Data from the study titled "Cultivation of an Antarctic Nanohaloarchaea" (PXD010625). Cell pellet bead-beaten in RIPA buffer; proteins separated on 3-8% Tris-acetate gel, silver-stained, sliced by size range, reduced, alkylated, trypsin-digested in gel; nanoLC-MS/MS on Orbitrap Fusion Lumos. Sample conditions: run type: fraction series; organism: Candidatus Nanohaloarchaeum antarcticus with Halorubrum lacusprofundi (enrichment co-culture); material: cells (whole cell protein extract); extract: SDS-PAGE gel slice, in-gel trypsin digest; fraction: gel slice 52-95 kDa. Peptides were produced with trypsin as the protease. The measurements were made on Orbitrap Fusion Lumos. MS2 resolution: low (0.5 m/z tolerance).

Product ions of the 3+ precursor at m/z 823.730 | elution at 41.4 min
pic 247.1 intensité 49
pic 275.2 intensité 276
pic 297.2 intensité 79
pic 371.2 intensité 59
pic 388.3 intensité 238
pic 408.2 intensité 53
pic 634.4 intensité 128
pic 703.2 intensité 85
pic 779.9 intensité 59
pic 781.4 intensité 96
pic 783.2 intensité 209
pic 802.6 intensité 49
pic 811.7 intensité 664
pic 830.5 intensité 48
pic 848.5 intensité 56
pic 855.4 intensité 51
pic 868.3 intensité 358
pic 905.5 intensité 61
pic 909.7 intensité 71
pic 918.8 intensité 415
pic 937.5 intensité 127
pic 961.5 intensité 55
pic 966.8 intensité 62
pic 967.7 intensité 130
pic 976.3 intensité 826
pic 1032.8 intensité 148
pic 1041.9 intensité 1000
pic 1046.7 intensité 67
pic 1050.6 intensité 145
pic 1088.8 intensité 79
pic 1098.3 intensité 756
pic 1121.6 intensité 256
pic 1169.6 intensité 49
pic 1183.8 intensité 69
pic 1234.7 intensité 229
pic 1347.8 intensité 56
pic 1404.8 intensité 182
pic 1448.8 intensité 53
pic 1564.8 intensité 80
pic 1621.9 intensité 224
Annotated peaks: 408.2 [y3], 634.4 [y5], 781.4 [y6], 937.5 [y7], 1050.6 [y8], 1121.6 [y9], 1234.7 [y10], 1347.8 [y11], 1404.8 [y12], 703.2 [y12^2+], 1564.8 [y13], 783.2 [y13^2+], 1621.9 [y14], 811.7 [y14^2+], 868.3 [y15^2+], 976.3 [y17^2+], 1041.9 [y18^2+], 1098.3 [y19^2+], 275.2 [b2], 388.3 [b3], 848.5 [b7], 905.5 [b8], 802.6 [y14-H2O^2+], 1032.8 [y18-H2O^2+], 371.2 [b3-NH3], 830.5 [b7-H2O], 247.1 [a2], 918.8 [y16^2+ or b16^2+]
Proposed sequence: NC(cam)LMDTLGC(cam)GLLALRFPEC(cam)TK
Confidence: high
Mods: carbamidomethylation on C2, carbamidomethylation on C9 and carbamidomethylation on C19; Theoretical neutral mass: 2468.1684 Da; Share of listed intensity explained: 89%; Observed mass: 2468.168 Da; Order taken from the database: N1-C2, D5-T6, P17-E18, C19-K21